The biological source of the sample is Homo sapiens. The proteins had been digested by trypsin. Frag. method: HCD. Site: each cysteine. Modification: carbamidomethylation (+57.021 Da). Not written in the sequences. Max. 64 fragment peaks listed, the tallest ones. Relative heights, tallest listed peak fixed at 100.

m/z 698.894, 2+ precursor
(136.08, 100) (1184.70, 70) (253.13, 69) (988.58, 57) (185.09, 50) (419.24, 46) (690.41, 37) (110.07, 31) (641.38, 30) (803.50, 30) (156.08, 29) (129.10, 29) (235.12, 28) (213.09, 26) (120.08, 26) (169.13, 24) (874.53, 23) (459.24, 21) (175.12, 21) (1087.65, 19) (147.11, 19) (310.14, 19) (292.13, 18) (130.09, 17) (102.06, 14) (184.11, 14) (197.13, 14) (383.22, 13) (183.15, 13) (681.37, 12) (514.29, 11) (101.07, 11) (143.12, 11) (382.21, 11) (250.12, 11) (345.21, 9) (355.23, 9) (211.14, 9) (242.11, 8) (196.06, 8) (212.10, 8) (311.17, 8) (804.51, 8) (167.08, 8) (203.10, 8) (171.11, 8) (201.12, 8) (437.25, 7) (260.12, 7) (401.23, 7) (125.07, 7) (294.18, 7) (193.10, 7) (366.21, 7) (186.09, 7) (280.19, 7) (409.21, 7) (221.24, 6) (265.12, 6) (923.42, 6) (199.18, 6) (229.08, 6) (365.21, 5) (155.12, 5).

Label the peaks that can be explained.
175.12 [y1 +R] | 690.41 [y6] | 803.50 [y7 +I] | 874.53 [y8 +A] | 988.58 [y9 +N] | 1087.65 [y10 +V] | 1184.70 [y11 +P] | 641.38 [y12 2+ +P] | 213.09 [b2 +N(+0.98)P] | 310.14 [b3 +P] | 409.21 [b4 +V] | 196.06 [b2-NH3] | 292.13 [b3-H2O] | 185.09 [a2] | 294.18 [PPV internal] | 311.17 [PVN internal] | 382.21 [PVNA internal]

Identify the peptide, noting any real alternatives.
N(+0.98)PPVNAISTTLLR
How sure: very strong
Could also be: none in contention

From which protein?
Peroxisomal bifunctional enzyme (EHHADH, Q08426), residues 18 to 30.

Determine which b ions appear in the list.
b2, b3 and b4.